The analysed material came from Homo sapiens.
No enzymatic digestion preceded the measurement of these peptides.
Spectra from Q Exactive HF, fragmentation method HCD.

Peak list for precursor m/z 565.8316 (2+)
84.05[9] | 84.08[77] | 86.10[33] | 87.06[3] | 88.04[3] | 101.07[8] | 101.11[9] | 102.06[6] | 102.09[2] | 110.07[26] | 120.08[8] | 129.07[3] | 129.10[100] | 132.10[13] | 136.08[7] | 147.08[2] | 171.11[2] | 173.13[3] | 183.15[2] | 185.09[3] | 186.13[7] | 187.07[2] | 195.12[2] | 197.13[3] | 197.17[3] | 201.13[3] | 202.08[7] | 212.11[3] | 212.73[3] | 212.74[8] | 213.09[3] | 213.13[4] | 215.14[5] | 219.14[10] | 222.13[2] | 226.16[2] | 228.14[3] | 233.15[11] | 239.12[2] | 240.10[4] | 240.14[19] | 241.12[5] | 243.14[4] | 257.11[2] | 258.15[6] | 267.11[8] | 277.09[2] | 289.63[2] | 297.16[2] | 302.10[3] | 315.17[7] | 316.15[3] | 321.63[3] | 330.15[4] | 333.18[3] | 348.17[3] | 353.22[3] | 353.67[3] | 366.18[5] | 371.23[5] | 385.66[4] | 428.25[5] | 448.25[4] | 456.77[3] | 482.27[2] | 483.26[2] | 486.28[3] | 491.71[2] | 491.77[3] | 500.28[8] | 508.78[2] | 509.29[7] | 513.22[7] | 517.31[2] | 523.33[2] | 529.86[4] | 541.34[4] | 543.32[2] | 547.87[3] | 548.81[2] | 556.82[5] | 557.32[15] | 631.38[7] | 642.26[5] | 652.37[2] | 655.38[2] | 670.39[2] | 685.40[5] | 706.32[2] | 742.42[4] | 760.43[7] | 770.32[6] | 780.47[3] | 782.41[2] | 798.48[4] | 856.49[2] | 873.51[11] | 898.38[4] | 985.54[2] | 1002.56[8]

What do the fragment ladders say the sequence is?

Precursor: m/z 565.8316; charge: 2+; neutral mass: 1129.649 Da.

The y-ion series, read from the C-terminus, with a start of 19.018 (water plus a proton):
y1 132.10: +113.08 = L/I
y2 219.14: +87.04 = S
y3 333.18: +114.04 = N
y(n) 631.38: +298.20 = a gap of unknown composition
y(n) 760.43: +129.05 = E
y(n) 873.51: +113.08 = L/I
y(n) 1002.56: +129.05 = E
Delta (MH+ - last y): 128.10 = K

b ladder (N-terminus first), start = proton (1.007):
b2 258.15: +257.14 = a gap, perhaps E + K, or R + T
b3 371.23: +113.08 = L/I
b4 500.28: +129.05 = E
b6 685.40: +185.12 = a gap, perhaps G + K
b7 798.48: +113.08 = L/I
MH+ less water exceeds the last b ion by 314.17, corresponding to a gap, perhaps K + W

From these steps alone: KELE<gap 185.12>LNSL. Read L as L or I.

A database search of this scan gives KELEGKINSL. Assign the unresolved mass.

185.12: GK, 185.116 by calculation
Calculated mass 1129.634 Da; observed 1129.649 Da.

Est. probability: 99%
Annotation: 84.05 [E-H2O immonium] | 84.08 [K-NH3 immonium] | 86.10 [L/I immonium] | 87.06 [N immonium] | 101.11 [a1] | 102.06 [E immonium] | 132.10 [y1] | 201.13 [y2-H2O] | 219.14 [y2] | 240.14 [b2-H2O] | 241.12 [b2-NH3] | 258.15 [b2] | 315.17 [y3-H2O] | 316.15 [y3-NH3] | 333.18 [y3] | 353.22 [b3-H2O] | 371.23 [b3] | 428.25 [y4-H2O] | 448.25 [b8-NH3++] | 456.77 [b8++] | 491.77 [b9-NH3++] | 500.28 [b4] | 556.82 [p-H2O++] | 557.32 [p-NH3++] | 631.38 [y6] | 685.40 [b6] | 742.42 [y7-H2O] | 760.43 [y7] | 780.47 [b7-H2O] | 798.48 [b7] | 856.49 [y8-NH3] | 873.51 [y8] | 1002.56 [y9]
Probable second peptide in the scan: HEVM[Oxidation]EQQTL [z=2] - 233.15 [y2] | 267.11 [b2] | 366.18 [b3] | 513.22 [b4] | 642.26 [b5] | 770.32 [b6] | 898.38 [b7]